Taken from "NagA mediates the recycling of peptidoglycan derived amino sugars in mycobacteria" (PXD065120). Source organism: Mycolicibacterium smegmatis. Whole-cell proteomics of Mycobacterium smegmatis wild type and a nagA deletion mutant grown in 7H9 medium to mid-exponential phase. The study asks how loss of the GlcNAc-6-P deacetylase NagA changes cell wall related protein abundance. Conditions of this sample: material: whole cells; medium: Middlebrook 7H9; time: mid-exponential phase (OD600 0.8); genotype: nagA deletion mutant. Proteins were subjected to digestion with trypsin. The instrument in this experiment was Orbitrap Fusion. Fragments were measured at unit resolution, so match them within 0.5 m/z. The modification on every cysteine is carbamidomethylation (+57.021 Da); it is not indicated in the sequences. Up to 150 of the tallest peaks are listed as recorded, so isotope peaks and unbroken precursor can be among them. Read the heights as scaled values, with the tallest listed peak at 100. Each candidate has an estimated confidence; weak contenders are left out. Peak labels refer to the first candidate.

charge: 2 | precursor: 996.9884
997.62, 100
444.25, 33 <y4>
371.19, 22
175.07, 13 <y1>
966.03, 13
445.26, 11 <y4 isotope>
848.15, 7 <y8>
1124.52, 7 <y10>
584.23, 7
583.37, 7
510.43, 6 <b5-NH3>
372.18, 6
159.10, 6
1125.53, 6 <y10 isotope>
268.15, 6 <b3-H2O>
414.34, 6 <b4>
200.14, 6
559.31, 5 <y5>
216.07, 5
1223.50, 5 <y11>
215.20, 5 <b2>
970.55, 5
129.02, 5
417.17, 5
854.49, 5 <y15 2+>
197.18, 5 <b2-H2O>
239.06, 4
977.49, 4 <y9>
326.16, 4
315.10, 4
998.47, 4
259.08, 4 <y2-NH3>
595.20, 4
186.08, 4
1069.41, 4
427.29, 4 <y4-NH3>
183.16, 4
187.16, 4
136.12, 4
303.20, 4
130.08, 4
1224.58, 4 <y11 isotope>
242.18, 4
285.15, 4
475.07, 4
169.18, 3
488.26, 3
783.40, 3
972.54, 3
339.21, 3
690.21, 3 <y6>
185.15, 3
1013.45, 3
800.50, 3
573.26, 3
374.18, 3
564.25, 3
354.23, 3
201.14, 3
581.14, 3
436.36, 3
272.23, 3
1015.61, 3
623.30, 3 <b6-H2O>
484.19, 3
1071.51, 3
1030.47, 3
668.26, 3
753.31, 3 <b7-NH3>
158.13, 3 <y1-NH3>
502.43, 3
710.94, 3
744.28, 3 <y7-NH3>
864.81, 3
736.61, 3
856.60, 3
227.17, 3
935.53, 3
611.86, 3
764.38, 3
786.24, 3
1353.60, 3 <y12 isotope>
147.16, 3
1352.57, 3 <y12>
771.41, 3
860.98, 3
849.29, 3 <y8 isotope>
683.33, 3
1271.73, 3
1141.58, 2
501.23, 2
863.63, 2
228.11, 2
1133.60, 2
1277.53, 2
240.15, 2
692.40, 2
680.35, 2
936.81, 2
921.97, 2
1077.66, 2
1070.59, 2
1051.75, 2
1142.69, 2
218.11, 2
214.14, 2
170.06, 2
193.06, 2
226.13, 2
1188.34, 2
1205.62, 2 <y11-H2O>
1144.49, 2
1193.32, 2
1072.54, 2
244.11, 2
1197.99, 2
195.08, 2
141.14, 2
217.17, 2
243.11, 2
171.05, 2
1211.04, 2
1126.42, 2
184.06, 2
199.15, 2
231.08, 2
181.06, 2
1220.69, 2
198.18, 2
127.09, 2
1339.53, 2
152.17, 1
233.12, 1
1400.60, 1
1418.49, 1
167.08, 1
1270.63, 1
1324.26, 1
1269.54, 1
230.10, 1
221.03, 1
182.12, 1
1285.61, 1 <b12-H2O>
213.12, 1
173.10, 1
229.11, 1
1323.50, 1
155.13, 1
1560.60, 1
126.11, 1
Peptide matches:
#1 LTAQLNEVFESAMDPATR: high, 99%
Molecular formula: C85H137N23O30S; Calculated monoisotopic mass: 1991.9622 Da; Error: +0.0 ppm; Backbone bonds with an ion: 12 of 17; Source protein: Polyphosphate kinase (ppk, A0QUZ3); Residues: 685-702; Precursor neutral mass: 1991.962 Da